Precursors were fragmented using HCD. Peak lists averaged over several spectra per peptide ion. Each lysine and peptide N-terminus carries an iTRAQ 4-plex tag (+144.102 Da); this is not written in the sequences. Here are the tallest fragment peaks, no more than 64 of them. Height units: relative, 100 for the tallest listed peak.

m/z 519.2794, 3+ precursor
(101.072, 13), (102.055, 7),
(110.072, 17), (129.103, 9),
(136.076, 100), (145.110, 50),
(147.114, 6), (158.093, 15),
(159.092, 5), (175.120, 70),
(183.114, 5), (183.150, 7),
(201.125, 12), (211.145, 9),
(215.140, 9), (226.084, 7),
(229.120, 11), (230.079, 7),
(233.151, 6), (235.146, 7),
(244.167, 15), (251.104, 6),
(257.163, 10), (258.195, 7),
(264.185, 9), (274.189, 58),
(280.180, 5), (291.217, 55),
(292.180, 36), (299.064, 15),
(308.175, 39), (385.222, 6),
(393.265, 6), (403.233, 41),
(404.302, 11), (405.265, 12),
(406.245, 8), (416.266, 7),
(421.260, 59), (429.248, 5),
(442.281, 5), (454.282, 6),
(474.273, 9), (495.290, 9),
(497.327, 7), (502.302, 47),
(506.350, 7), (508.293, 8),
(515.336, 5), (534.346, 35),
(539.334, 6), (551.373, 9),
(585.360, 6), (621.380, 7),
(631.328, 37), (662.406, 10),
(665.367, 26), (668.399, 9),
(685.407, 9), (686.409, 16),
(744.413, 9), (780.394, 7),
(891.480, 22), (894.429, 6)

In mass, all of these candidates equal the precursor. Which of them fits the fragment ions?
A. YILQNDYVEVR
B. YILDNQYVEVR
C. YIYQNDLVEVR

Answer: A
How many b and y ions match? 11 for A, 9 for B and 6 for C.

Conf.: 0.99
Annotation:
175.120 y1
274.189 y2
403.233 y3
502.302 y4
665.367 y5
780.394 y6
308.175 b1
421.260 b2
534.346 b3
662.406 b4
891.480 b6
158.093 y1-NH3
257.163 y2-NH3
385.222 y3-H2O
280.180 a1
393.265 a2
506.350 a3
201.125 internal VE-CO
229.120 internal VE
230.079 internal ND
101.072 immonium Q
102.055 immonium E
136.076 immonium Y
145.110 intact tag